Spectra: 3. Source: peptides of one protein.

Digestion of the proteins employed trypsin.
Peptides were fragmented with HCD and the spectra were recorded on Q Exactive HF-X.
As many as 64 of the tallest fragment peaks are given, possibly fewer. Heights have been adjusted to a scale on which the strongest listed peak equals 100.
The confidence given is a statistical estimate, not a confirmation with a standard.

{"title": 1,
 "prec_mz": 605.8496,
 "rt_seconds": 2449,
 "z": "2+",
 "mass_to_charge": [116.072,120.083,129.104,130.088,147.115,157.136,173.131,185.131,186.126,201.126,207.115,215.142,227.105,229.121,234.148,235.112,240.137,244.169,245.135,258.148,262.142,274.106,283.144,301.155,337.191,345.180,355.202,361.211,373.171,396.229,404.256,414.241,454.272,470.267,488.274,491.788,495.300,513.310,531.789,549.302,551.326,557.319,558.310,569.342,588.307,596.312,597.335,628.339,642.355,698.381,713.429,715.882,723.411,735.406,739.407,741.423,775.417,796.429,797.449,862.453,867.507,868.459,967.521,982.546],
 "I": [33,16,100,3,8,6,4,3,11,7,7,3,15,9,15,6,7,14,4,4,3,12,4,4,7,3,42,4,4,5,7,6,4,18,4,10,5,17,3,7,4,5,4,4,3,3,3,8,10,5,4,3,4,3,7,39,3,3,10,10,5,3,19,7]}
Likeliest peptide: IDGKVEVPEKP [very strong]
Peak annotations: y3-18 (355.20), b7 (741.42), y1 (116.07), b9 (967.52), y4 (470.27), b5 (513.31), int. PE (227.11), y2 (244.17), int. GK (186.13), y9^2+ (491.79), y7 (797.45), b6 (642.36), b2 (229.12), a2 (201.13), y10^2+ (549.30), b4 (414.24), b5-18 (495.30), y6 (698.38), b4-18 (396.23), b7-18 (723.41), y5 (569.34), y8-18^2+ (454.27), int. DGK (301.16), a3 (258.15), a7 (713.43), y5-18 (551.33), prec-17^2+ (597.34)

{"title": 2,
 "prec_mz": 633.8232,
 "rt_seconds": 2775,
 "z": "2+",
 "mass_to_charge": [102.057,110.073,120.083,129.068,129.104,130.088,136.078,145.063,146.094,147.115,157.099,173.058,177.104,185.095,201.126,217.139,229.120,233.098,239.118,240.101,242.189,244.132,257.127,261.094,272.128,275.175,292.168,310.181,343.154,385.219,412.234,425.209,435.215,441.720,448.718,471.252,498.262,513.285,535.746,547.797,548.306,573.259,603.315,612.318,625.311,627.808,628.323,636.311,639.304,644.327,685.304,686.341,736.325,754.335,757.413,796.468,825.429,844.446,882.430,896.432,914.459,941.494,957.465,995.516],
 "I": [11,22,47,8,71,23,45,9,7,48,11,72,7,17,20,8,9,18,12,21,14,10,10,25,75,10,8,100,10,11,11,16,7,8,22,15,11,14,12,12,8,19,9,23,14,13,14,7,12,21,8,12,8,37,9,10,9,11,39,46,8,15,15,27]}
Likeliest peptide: (carb)-EVLKDVDDYK [strong]
Peak annotations: y2 (310.18), b2 (272.13), b1 (173.06), y1-18 (129.10), y1 (147.12), imm. Y (136.08), y7 (882.43), y6 (754.34), y8 (995.52), y1-17 (130.09), y3 (425.21), b8 (957.47), prec-17^2+ (625.31), int. LK (242.19), y9^2+ (547.80), y5 (639.30), imm. E (102.06), y8^2+ (498.26), a2 (244.13), a1 (145.06), y6-18 (736.33), y2-18 (292.17), y7^2+ (441.72)

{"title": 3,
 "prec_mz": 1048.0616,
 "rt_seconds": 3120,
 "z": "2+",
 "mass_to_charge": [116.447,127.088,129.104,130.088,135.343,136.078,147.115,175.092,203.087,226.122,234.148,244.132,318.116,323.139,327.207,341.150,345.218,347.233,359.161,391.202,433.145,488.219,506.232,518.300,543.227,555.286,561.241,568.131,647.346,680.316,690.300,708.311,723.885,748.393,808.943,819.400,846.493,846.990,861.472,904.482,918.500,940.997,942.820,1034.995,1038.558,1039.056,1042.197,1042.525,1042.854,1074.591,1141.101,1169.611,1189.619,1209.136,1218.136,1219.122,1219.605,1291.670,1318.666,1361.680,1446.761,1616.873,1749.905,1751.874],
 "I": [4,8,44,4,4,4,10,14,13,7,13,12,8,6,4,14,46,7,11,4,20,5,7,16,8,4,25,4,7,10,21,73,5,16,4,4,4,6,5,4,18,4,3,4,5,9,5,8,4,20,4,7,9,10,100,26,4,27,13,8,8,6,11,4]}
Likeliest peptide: TLTYGLKEDGVGITEGNLSK [very strong]
Peak annotations: y1-18 (129.10), y11 (1074.59), y9 (918.50), y5 (518.30), y7 (748.39), y13 (1318.67), y2 (234.15), y1 (147.12), prec-18^2+ (1039.06), y12 (1189.62), y14 (1446.76), y6 (647.35), y3 (347.23), y16 (1616.87), y14^2+ (723.89), y8 (861.47), imm. Y (136.08), y16^2+ (808.94), y18^2+ (941.00), int. GVGI (327.21), y1-17 (130.09)

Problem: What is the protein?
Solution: BMP family protein (RAK27_06530, A0AAW9JUP6, Carnobacterium maltaromaticum).

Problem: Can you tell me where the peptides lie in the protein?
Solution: TLTYGLKEDGVGITEGNLSK (307-326), EVLKDVDDYK (327-336), IDGKVEVPEKP (340-350).

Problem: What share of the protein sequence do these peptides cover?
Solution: 41 of 350 residues, which is 12%.